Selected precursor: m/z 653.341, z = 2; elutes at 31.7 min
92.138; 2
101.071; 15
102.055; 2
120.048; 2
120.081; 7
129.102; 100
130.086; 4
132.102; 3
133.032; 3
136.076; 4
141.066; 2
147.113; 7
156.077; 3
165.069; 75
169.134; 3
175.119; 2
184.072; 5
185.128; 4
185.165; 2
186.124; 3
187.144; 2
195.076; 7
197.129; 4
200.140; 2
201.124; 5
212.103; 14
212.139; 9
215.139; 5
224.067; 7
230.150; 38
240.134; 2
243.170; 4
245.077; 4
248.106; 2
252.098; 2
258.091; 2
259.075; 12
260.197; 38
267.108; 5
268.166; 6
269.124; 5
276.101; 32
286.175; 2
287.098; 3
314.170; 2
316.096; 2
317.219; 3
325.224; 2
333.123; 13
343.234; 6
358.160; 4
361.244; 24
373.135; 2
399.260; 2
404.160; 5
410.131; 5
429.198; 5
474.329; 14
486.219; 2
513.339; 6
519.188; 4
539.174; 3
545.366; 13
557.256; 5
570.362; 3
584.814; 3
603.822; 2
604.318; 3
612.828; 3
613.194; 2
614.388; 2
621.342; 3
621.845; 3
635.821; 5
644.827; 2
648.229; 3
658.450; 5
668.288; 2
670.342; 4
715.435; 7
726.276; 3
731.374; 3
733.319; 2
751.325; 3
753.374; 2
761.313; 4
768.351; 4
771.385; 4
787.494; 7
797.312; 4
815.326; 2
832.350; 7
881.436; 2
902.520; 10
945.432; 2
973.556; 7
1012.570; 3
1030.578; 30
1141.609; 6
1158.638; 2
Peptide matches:
1. M(ox)QGADEIALTKL 99%
PTMs: oxidation on M1 | Elemental formula: C55H96N14O20S | Explained intensity: 46% | Species: Thermoclostridium stercorarium | Measured neutral mass: 1304.667 Da | Order not shown by the fragments: none
Marked peaks:
132.10	y1
260.20	y2
361.24	y3
474.33	y4
545.37	y5
658.45	y6
787.49	y7
902.52	y8
973.56	y9
1030.58	y10
1158.64	y11
276.10	b2
333.12	b3
404.16	b4
519.19	b5
648.23	b6
761.31	b7
832.35	b8
945.43	b9
243.17	y2-NH3
343.23	y3-H2O
1012.57	y10-H2O
1141.61	y11-NH3
212.10	b2-CH4SO
258.09	b2-H2O
259.08	b2-NH3
269.12	b3-CH4SO
316.10	b3-NH3
768.35	b8-CH4SO
815.33	b8-NH3
881.44	b9-CH4SO
120.05	a1
248.11	a2
733.32	a7
621.34	parent-CH4SO^2
644.83	parent-NH3^2
268.17	int ALT-H2O
286.18	int ALT
314.17	int EIA
358.16	int DEI
373.14	int GADE
399.26	int IALT
429.20	int ADEI
101.07	imm Q
102.06	imm E
621.85	parent-CH4SO^2 isotope

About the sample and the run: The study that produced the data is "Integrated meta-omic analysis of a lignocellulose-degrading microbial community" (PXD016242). Sample conditions: organism: SEM1b microbial consortium (Ruminiclostridium thermocellum, Coprothermobacter proteolyticus, Methanothermobacter thermautotrophicus and others); material: cells from culture; medium: spruce cellulose medium; time: 38 h. Digestion protease: trypsin. Peptides were fragmented with HCD and the spectra were recorded on Q Exactive.